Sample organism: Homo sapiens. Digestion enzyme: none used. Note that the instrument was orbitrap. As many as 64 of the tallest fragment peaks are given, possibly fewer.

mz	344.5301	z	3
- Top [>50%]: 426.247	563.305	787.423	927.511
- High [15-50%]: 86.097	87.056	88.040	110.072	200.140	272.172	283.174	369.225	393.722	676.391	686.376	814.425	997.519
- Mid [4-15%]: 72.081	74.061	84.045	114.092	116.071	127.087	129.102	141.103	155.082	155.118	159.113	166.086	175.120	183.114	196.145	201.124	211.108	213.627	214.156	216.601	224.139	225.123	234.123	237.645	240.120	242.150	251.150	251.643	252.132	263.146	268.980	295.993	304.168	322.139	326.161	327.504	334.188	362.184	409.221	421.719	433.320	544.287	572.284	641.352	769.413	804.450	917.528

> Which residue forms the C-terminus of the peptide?
Arginine, symbol R.

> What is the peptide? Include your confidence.
  NIQLHGPPR (99%)

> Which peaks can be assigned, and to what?
y(5)+ 563.305
y(4)+ 426.247
y(7)-NH3+ 787.423
imm L/I 86.097
a(2)+ 200.140
imm H 110.072
y(6)+ 676.391
y(3)+ 369.225
y(2)+ 272.172
a(1)+ 87.056
y(1)+ 175.120
int LH 251.150
b(2)-NH3+ 211.108
y(7)+ 804.450
int GP-CO 127.087
y(8)+ 917.528
imm Q-NH3 84.045
int GP 155.082
int IQ 242.150
int IQ-CO 214.156
y(4)++ 213.627
y(4)-NH3+ 409.221

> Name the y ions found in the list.
y1, y2, y3, y4, y5, y6, y7 and y8.